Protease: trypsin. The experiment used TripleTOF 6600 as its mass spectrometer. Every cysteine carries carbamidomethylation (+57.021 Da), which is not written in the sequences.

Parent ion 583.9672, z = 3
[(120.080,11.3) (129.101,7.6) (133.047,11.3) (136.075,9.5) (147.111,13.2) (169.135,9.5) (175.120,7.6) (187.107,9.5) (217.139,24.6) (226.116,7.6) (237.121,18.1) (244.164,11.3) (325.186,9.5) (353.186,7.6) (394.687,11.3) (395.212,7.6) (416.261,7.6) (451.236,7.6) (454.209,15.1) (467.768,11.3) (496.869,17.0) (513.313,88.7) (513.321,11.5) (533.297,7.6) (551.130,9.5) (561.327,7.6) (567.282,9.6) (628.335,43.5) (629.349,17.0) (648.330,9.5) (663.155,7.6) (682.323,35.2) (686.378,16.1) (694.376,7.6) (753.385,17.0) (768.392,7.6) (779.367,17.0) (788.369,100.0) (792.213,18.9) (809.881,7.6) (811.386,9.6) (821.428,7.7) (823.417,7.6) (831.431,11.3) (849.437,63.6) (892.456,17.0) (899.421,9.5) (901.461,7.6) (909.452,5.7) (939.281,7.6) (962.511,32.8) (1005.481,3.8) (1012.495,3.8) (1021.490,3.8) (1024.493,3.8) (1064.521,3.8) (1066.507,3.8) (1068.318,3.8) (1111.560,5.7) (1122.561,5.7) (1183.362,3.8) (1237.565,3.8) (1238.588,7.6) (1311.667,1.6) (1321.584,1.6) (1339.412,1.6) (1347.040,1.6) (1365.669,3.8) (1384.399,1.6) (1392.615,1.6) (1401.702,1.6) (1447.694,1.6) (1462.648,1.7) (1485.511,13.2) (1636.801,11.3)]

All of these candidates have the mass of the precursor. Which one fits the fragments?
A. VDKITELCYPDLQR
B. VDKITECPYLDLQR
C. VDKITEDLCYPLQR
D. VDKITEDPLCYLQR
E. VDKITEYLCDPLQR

Option: E; peptide: VDKITEYLCDPLQR. Matching the b and y ions to the spectrum gives 8 for A, 6 for B, 8 for C, 6 for D and 16 for E.

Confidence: 99%
Peak annotations: Y immonium = 136.075; y1 = 175.120; a2 = 187.107; b3-H2O = 325.186; y6++ = 394.687; y3 = 416.261; y7++ = 451.236; y4 = 513.313; y5 = 628.335; b6 = 686.378; y12++ = 768.392; y6 = 788.369; b7-H2O = 831.431; b7 = 849.437; y7 = 901.461; b8 = 962.511; y8 = 1064.521; b9 = 1122.561; b10 = 1237.565; b12 = 1447.694